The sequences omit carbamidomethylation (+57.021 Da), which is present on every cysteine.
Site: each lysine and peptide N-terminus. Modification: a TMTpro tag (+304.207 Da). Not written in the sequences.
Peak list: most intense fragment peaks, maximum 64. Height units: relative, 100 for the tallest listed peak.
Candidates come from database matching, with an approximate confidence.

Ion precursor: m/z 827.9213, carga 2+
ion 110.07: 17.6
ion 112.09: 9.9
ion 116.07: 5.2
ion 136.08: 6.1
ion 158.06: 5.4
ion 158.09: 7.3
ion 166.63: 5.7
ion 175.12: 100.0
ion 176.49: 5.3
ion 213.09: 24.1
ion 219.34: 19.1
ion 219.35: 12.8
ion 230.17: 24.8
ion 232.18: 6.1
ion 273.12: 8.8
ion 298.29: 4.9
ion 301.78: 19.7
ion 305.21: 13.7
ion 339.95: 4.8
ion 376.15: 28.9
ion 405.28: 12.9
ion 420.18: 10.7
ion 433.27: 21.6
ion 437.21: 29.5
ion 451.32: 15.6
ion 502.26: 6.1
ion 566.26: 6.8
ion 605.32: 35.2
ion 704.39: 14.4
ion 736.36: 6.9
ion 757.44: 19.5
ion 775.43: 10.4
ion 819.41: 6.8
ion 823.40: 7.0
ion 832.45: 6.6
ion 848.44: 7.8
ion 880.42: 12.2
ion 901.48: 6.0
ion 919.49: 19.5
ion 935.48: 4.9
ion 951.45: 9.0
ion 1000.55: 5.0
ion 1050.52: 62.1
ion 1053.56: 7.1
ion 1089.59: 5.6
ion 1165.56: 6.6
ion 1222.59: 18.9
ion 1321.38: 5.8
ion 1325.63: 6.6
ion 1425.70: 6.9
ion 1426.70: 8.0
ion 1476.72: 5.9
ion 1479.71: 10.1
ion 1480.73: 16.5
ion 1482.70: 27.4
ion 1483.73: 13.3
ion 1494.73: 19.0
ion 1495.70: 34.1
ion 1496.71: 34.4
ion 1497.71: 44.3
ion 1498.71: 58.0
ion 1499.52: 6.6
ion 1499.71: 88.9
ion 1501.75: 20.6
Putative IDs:
  QGDVAGSVAEFDR 99%
Modified residues: only the fixed ones | Theoretical neutral mass: 1653.8283 Da | Intensity explained: 42% | Cleavages seen: 10 of 12 | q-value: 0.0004 | Neutral mass: 1653.828 Da | Order not shown by the fragments: V8-A9, F11-D12
Identified fragments:
imm R-NH3 112.09
y1-NH3 158.09
y1 175.12
y2-NH3 273.12
cleaved tag 305.21
a1 405.28
y3-NH3 420.18
b1 433.27
y3 437.21
y4 566.26
b3 605.32
b4 704.39
y6 736.36
b5 775.43
precursor-NH3++ 819.41
y7 823.40
b6 832.45
y8 880.42
b7-H2O 901.48
b7 919.49
y9 951.45
b8-H2O 1000.55
y10 1050.52
b9 1089.59
y11 1165.56
y12 1222.59
b12 1480.73

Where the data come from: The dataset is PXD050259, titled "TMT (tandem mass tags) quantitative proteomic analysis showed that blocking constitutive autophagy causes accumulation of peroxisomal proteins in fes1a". Derived from Arabidopsis thaliana. Conditions of this sample: material: seedlings; medium: MS solid medium. Peptides were produced with trypsin as the protease. Spectra from Q Exactive HF, fragmentation method HCD.